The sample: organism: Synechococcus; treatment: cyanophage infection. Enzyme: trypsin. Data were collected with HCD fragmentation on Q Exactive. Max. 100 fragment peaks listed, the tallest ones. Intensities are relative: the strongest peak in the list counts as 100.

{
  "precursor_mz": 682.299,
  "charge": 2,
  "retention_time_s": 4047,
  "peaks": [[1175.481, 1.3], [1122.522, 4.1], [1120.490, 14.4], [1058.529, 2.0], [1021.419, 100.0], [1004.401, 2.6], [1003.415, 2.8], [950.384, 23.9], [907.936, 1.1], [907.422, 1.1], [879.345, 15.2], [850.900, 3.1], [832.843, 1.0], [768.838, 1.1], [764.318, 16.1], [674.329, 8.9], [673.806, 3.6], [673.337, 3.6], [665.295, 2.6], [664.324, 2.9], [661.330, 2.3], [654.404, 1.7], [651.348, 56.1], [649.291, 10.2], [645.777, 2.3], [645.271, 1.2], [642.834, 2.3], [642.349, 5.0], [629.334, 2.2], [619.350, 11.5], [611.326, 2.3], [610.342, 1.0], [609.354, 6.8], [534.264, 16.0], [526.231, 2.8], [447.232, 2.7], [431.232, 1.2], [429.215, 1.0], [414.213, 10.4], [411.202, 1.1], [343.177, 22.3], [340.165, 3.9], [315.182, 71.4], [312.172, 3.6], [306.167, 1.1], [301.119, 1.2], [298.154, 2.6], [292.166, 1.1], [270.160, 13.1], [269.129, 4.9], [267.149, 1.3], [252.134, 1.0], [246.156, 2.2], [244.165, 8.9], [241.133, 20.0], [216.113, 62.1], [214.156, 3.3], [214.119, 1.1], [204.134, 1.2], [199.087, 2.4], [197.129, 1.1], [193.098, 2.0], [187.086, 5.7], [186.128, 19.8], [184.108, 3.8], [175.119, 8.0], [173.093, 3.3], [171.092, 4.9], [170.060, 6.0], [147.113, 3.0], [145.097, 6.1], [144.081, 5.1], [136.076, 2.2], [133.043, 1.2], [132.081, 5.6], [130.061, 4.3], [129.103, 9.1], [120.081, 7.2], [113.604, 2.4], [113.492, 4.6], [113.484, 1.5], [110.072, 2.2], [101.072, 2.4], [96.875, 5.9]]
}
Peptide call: [Carbamidomethyl]-WVAADDDSSNAR (prob. 0.85)
PTMs: carbamidomethylation on the N-terminus
Molecular formula: C55H82N18O23
Calculated monoisotopic mass: 1362.5800 Da
Bonds covered: 11 of 11
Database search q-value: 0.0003
Precursor neutral mass: 1362.583 Da
Order taken from the database: none
Matched peaks:
- 175.12: y1+
- 216.11: a1+
- 246.16: y2+
- 315.18: a2+
- 343.18: b2+
- 414.21: b3+
- 447.23: y4+
- 534.26: y5+
- 649.29: y6+
- 764.32: y7+
- 879.35: y8+
- 950.38: y9+
- 1003.42: y10-H2O+
- 1004.40: b9+
- 1021.42: y10+
- 1120.49: y11+